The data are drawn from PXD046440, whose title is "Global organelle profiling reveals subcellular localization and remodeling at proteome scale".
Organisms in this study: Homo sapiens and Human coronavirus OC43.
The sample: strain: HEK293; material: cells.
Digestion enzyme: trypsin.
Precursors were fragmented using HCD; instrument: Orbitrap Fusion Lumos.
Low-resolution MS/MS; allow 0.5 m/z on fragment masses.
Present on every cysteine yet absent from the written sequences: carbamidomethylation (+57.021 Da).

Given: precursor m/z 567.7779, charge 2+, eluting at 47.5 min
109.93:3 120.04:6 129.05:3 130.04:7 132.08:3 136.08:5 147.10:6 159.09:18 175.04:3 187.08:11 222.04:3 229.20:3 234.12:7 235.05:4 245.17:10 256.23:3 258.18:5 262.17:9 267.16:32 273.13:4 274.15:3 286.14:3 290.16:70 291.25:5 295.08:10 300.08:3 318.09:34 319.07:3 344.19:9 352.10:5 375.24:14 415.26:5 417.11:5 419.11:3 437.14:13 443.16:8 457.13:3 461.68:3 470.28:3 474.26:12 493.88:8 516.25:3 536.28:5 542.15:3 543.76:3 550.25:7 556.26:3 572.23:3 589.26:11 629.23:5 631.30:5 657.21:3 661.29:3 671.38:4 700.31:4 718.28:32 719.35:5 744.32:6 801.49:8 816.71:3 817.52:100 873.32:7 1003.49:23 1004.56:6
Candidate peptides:
1. MWVEDVLDK, firm, 99%
Error: -1.3 ppm
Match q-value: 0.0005
Source protein: Prenylcysteine oxidase 1 (PCYOX1, Q9UHG3)
Residues: 154-162
Protein's organism: Homo sapiens
Neutral mass: 1133.541 Da
Peptide ends: one end was not made by the enzyme
Residues whose order the peaks leave open: none
Marked peaks:
129.05 → y1-H2O
130.04 → y1-NH3
147.10 → y1
159.09 → imm. W
245.17 → y2-NH3
262.17 → y2
290.16 → a2
295.08 → y5^2
300.08 → b2-H2O
318.09 → b2
375.24 → y3
417.11 → b3
474.26 → y4
572.23 → y5-NH3
589.26 → y5
661.29 → b5
700.31 → y6-H2O
718.28 → y6
719.35 → y6 13C
817.52 → y7
873.32 → b7
1003.49 → y8
1004.56 → y8 13C